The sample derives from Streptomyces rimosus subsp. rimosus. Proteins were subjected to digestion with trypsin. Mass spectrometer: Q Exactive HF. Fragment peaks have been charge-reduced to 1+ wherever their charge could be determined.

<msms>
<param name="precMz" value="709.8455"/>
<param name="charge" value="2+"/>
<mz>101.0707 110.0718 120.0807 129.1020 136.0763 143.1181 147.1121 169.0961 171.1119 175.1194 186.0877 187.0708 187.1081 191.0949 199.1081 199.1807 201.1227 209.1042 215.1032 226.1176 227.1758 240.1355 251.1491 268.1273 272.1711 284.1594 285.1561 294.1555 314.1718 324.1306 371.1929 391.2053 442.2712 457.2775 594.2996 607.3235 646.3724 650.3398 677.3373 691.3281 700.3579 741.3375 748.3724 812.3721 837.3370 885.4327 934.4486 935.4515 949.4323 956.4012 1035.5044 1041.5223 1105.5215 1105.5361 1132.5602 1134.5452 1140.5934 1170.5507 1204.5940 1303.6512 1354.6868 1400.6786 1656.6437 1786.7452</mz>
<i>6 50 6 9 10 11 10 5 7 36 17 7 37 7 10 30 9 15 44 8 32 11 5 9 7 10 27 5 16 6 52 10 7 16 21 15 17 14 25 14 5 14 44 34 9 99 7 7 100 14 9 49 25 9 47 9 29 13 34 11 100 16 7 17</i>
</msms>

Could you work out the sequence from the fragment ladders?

Since the precursor at m/z 709.8455 has charge 2+, its neutral mass is 1417.676 Da.

Here is the y series, read from the C-terminus and starting from water plus a proton (19.018):
y1 175.1194: +156.1016 = R
y? 594.2996: +419.1802 = an unread stretch
y? 741.3375: +147.0379 = M(+15.99)
y? 812.3721: +71.0346 = A
y? 949.4323: +137.0602 = H
y? 1105.5215: +156.0892 = tentatively R, or G + V, order unknown
y? 1204.5940: +99.0725 = V
y? 1303.6512: +99.0572 = V
Step from the final y ion to the whole peptide (MH+): 115.03 = D

b ions, from the N-terminus, starting at a proton (1.007):
b2 215.1032: +214.0959 = tentatively D + V, order unknown
b3 314.1718: +99.0686 = V
b4 371.1929: +57.0211 = G
b6 607.3235: +236.1306 = tentatively H + V, order unknown

Given the precursor mass, the b ion at 371.1929 and the y ion at 949.4323 break bonds that are 99.07 apart: V

Result: DVVGVHAM(+15.99)(419.1802 Da)R, incomplete where a mass is shown.

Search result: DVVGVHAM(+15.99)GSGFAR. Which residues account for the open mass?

GSGFA weighs 419.180, for the gap of 419.1802.
The peptide's calculated mass is 1417.677 Da.

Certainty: 99%
Matched peaks:
175.1194	y1+
594.2996	y6+
741.3375	y7+
812.3721	y8+
949.4323	y9+
1105.5215	y11+
1204.5940	y12+
1303.6512	y13+
215.1032	b2+
314.1718	b3+
371.1929	b4+
607.3235	b6+
677.3373	y7-CH4SO+
748.3724	y8-CH4SO+
885.4327	y9-CH4SO+
1041.5223	y11-CH4SO+
1140.5934	y12-CH4SO+
187.1081	a2+
294.1555	int. GVH
110.0718	imm H
120.0807	imm F